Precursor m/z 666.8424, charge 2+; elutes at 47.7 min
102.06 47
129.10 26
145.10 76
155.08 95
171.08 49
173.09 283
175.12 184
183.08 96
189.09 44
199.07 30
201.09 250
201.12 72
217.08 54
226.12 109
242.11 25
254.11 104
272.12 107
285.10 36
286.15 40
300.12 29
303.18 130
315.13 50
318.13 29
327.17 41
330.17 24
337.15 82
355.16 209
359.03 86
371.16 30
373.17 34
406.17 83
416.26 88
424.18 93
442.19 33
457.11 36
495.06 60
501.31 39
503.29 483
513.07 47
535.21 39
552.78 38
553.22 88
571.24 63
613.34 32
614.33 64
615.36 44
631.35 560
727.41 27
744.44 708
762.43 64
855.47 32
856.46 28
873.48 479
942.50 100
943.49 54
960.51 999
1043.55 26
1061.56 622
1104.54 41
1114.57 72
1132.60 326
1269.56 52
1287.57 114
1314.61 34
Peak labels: y1 +R at 175.12; y2 +Q at 303.18; y3 +I at 416.26; y4 +S at 503.29; y5 +Q at 631.35; y6 +L at 744.44; y7 +E at 873.48; y8 +S at 960.51; y9 +T at 1061.56; y10 +A at 1132.60; b2 +EA at 201.09; b3 +A at 272.12; b4 +T at 373.17; y2-NH3 at 286.15; y5-H2O at 613.34; y6-NH3 at 727.41; y7-H2O at 855.47; y7-NH3 at 856.46; y8-H2O at 942.50; y8-NH3 at 943.49; y9-H2O at 1043.55; b2-H2O at 183.08; b3-H2O at 254.11; b4-H2O at 355.16; b5-H2O at 442.19; b6-H2O at 571.24; a1 at 102.06; a2 at 173.09; internal TS-H2O at 171.08; internal TS at 189.09; internal SE-H2O at 199.07; internal SI at 201.12; internal SE at 217.08; internal TSE-H2O at 300.12; internal TSE at 318.13; internal SEL at 330.17
Ranked matches: {"EAATSELQSIQR": "99%"}
Modified residues: none
Error: +1.6 ppm
Explained intensity: 80%
Protein: T-box transcription factor TBX3 (TBX3, O15119)
Protein's organism: Homo sapiens

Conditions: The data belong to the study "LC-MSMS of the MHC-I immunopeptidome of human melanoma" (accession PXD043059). The sample under study is from Homo sapiens. The sample: extract: MHC class I immunoprecipitated peptides. No digest: the peptides were measured without adding a protease. Acquisition was done on orbitrap.